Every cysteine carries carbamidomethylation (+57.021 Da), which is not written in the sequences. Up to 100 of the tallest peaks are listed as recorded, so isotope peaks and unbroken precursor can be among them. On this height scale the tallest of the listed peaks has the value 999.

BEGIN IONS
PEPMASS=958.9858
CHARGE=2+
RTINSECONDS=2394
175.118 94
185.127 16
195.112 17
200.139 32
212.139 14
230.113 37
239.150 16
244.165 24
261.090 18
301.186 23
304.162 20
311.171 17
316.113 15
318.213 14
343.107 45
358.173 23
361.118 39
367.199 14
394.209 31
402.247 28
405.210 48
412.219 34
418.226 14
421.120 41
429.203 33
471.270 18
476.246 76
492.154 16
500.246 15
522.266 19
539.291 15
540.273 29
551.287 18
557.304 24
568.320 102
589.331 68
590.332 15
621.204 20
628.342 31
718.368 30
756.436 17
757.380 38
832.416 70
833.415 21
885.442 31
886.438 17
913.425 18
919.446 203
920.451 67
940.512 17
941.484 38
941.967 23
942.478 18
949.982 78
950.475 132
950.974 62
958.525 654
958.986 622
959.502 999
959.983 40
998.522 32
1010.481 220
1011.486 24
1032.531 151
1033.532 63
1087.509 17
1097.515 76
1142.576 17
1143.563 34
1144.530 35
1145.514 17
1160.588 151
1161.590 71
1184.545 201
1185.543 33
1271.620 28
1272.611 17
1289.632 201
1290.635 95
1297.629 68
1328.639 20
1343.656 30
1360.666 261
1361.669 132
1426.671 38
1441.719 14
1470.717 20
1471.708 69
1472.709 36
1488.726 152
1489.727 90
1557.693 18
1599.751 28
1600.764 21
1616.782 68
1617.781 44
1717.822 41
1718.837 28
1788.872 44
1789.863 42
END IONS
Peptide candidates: {"KATQQAEQLSNELATER": "confident, 99%"}
Mass error: -1.5 ppm; Protein's organism: Homo sapiens; Neutral mass: 1915.957 Da; Residues whose order the peaks leave open: none
Annotated peaks: 175.118 [y1], 304.162 [y2], 405.210 [y3], 476.246 [y4], 589.331 [y5], 718.368 [y6], 832.416 [y7], 919.446 [y8], 1032.531 [y9], 1160.588 [y10], 1289.632 [y11], 1360.666 [y12], 1488.726 [y13], 1616.782 [y14], 1717.822 [y15], 1788.872 [y16], 200.139 [b2], 301.186 [b3], 557.304 [b5], 628.342 [b6], 757.380 [b7], 885.442 [b8], 998.522 [b9], 1328.639 [b12], 1441.719 [b13], 1142.576 [y10-H2O], 1143.563 [y10-NH3], 1271.620 [y11-H2O], 1343.656 [y12-NH3], 1470.717 [y13-H2O], 1471.708 [y13-NH3], 1599.751 [y14-NH3], 412.219 [b4-NH3], 539.291 [b5-H2O], 540.273 [b5-NH3], 949.982 [parent-H2O++], 950.475 [parent-NH3++], 958.986 [parent++], 185.127 [internal LA], 230.113 [internal TQ], 358.173 [internal TQQ], 590.332 [y5 iso1], 833.415 [y7 iso1], 886.438 [b8 iso1], 920.451 [y8 iso1], 950.974 [parent-NH3++ iso1], 1033.532 [y9 iso1], 1161.590 [y10 iso1], 1290.635 [y11 iso1], 1361.669 [y12 iso1], 1472.709 [y13-NH3 iso1], 1489.727 [y13 iso1], 1600.764 [y14-NH3 iso1], 1617.781 [y14 iso1], 1718.837 [y15 iso1], 1789.863 [y16 iso1]
Apparently also in the isolation window: EACMEISSPGCQPPAQR, charge 2, m/z 959.41; its peaks: 361.118 [b3], 492.154 [b4], 568.320 [y5], 913.425 [y8], 1010.481 [y9], 1097.515 [y10], 1184.545 [y11], 1297.629 [y12], 1426.671 [y13]

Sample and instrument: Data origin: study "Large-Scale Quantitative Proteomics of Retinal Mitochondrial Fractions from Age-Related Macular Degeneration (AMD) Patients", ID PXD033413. The sample derives from Homo sapiens. The sample: material: retinal pigment epithelium, organelle-enriched fraction; clinical group: early AMD (Minnesota Grading System stage 2). The protease here was trypsin. The experiment used Orbitrap Fusion Lumos as its mass spectrometer.